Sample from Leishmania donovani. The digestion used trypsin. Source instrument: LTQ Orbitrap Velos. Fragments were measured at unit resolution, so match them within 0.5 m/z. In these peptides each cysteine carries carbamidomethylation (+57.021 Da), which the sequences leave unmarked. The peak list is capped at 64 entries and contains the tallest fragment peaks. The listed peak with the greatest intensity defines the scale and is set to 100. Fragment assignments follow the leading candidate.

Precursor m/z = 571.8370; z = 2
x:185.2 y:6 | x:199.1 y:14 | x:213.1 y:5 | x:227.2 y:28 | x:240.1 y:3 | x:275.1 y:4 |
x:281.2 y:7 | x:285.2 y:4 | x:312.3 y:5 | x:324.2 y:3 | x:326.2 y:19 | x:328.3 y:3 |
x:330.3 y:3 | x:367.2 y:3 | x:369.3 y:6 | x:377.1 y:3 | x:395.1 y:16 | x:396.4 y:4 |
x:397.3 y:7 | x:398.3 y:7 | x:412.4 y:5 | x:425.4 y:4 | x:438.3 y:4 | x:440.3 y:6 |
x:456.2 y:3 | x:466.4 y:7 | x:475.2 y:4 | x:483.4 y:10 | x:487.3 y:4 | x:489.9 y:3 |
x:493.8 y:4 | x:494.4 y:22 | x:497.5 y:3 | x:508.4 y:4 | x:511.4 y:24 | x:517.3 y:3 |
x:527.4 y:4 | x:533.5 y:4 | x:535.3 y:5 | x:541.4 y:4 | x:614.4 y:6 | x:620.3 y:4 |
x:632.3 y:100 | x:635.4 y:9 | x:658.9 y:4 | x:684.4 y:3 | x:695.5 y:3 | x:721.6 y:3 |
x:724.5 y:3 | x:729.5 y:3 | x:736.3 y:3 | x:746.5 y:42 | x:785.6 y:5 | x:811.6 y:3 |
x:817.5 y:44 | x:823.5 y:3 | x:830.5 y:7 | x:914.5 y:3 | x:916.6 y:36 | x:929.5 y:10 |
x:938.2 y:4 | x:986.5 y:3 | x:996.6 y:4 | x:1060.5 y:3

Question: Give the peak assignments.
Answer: a2 199.1, b2 227.2, b3 326.2, a4 369.3, b4 397.3, y4 438.3, a5 483.4, b5-NH3 494.4, b5 511.4, y5-H2O 517.3, y5 535.3, y6-H2O 614.4, y6 632.3, y7-NH3 729.5, y7 746.5, y8 817.5, y9 916.6, b10 996.6

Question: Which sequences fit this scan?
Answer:
1. LLVANPPYGAK [almost certain]

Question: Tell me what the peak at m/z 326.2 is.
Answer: The peak at m/z 326.2 is b3: the first 3 residues (LLV), charge 1+.

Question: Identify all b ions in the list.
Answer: b2, b3, b4, b5 and b10.

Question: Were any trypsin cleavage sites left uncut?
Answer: None present.

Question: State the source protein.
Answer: Peptidase M20/M25/M40 family protein (CGC20_10615, A0A3S7X6U2), residues 357 to 367.